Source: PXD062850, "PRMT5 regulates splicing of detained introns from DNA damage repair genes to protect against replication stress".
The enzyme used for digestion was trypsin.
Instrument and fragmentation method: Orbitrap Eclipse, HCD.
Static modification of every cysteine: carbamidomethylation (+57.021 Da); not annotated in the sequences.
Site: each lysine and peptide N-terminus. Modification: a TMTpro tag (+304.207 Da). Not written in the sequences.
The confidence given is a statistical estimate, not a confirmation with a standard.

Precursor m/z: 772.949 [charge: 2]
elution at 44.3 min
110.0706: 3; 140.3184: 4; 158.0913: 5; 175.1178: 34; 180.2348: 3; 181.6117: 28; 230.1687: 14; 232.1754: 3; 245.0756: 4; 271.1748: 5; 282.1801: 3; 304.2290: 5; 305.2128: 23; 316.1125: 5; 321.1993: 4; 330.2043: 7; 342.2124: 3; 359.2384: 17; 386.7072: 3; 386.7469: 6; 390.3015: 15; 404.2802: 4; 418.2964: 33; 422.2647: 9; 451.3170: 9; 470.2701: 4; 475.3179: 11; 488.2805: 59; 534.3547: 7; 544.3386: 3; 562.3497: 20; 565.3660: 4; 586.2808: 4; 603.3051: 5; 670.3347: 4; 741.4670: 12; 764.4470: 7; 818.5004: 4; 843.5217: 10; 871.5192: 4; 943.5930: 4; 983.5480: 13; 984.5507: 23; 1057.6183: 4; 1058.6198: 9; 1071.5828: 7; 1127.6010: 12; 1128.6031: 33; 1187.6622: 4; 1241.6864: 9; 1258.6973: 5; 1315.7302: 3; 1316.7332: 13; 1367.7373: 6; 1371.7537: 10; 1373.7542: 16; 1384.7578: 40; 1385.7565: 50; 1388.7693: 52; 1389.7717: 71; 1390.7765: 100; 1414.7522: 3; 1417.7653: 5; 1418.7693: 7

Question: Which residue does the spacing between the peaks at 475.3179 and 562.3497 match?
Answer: gap=87.0318; residue=serine (S); residue mass=87.0320

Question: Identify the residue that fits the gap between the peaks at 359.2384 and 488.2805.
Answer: The spacing comes out at 129.0421. That corresponds to glutamate (E), residue mass 129.0426.

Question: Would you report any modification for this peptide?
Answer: No modifications to list.

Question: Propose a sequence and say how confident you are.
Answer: LGSPLAVDEALR
Conf.: high

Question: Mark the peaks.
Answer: 488.2805 [y4] | 175.1178 [y1] | 418.2964 [b1] | 305.2128 [intact tag] | 562.3497 [b3] | 359.2384 [y3] | 390.3015 [a1] | 983.5480 [y9] | 1127.6010 [y11] | 475.3179 [b2] | 843.5217 [b6] | 534.3547 [a3] | 158.0913 [y1-NH3] | 316.1125 [internal DEA] | 603.3051 [y5] | 271.1748 [y2-NH3] | 1057.6183 [b8] | 470.2701 [y4-H2O] | 586.2808 [y5-NH3] | 544.3386 [b3-H2O] | 282.1801 [internal PLA] | 342.2124 [y3-NH3]

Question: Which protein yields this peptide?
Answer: [F-actin]-monooxygenase MICAL3 (MICAL3, Q7RTP6), residues 1308 to 1319.